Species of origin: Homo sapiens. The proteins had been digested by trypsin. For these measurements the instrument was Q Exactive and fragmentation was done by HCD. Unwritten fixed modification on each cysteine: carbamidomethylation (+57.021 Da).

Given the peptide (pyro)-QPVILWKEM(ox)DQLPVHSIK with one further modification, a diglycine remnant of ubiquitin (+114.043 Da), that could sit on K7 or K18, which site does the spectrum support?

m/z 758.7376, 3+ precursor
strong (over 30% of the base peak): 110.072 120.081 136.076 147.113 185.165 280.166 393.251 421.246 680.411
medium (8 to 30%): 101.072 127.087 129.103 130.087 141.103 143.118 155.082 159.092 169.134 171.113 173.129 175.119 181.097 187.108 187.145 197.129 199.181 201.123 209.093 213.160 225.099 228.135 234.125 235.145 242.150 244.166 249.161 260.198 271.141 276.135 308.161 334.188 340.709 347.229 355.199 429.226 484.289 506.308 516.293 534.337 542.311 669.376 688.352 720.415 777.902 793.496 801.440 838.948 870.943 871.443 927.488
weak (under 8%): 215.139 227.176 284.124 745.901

The modification is on K7: (pyro)-QPVILWK(gg)EM(ox)DQLPVHSIK. K7, not K18, is consistent with y1 at 147.113, y3 at 347.229 and y6 at 680.411.

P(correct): 99%
Peak labels:
  101.07 immonium Q
  110.07 immonium H
  129.10 y1-H2O
  130.09 y1-NH3
  147.11 y1
  159.09 immonium W
  181.10 a2
  209.09 b2
  260.20 y2
  280.17 a3
  308.16 b3
  334.19 int. PVH
  340.71 y6++
  347.23 y3
  393.25 a4
  421.25 b4
  484.29 y4
  542.31 int. LWK(gg)
  680.41 y6
  720.42 b6
  745.90 y12-CH4SO++
  777.90 y12++
  793.50 y7
  838.95 y13-CH4SO++
  870.94 y13++
  871.44 y13++ isotope
  927.49 y14++